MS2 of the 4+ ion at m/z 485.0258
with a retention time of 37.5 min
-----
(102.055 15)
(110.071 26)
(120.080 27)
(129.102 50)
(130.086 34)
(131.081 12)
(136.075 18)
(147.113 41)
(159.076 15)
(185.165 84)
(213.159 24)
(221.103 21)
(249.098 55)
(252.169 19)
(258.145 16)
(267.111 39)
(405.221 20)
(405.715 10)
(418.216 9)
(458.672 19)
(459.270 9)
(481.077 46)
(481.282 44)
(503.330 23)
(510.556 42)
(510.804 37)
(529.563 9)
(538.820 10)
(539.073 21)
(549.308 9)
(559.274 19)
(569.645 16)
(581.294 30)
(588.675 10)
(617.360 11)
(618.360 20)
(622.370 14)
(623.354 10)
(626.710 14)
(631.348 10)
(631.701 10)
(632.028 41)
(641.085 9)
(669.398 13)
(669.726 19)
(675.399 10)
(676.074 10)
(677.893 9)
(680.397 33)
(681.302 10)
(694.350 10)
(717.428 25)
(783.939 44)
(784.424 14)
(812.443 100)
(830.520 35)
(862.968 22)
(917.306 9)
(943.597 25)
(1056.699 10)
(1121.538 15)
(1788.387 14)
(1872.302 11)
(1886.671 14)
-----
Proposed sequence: IVTGGSDNHLILVDLRSK
Match probability: 0.99
Modified residues: none
Molecular formula: C84H145N25O27
Theoretical neutral mass: 1936.0742 Da
Explained intensity: 40%
Organism: Homo sapiens
Observed mass: 1936.074 Da
Peaks accounted for:
-----
(102.055 15) none
(110.071 26) imm H
(120.080 27) none
(129.102 50) y1-H2O
(130.086 34) y1-NH3
(131.081 12) none
(136.075 18) none
(147.113 41) y1
(159.076 15) none
(185.165 84) a2
(213.159 24) b2
(221.103 21) none
(249.098 55) none
(252.169 19) y4 2+
(258.145 16) VTG internal
(267.111 39) none
(405.221 20) none
(405.715 10) none
(418.216 9) none
(458.672 19) none
(459.270 9) none
(481.077 46) none
(481.282 44) none
(503.330 23) y4
(510.556 42) none
(510.804 37) none
(529.563 9) none
(538.820 10) none
(539.073 21) none
(549.308 9) none
(559.274 19) none
(569.645 16) none
(581.294 30) none
(588.675 10) none
(617.360 11) none
(618.360 20) y5
(622.370 14) none
(623.354 10) none
(626.710 14) none
(631.348 10) none
(631.701 10) none
(632.028 41) none
(641.085 9) none
(669.398 13) none
(669.726 19) none
(675.399 10) none
(676.074 10) none
(677.893 9) none
(680.397 33) none
(681.302 10) none
(694.350 10) none
(717.428 25) y6
(783.939 44) y14 2+
(784.424 14) none
(812.443 100) y15 2+
(830.520 35) y7
(862.968 22) y16 2+
(917.306 9) none
(943.597 25) y8
(1056.699 10) none
(1121.538 15) none
(1788.387 14) none
(1872.302 11) none
(1886.671 14) none
-----

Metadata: The sample was prepared from Homo sapiens. The protease here was trypsin. Fragmentation technique: HCD.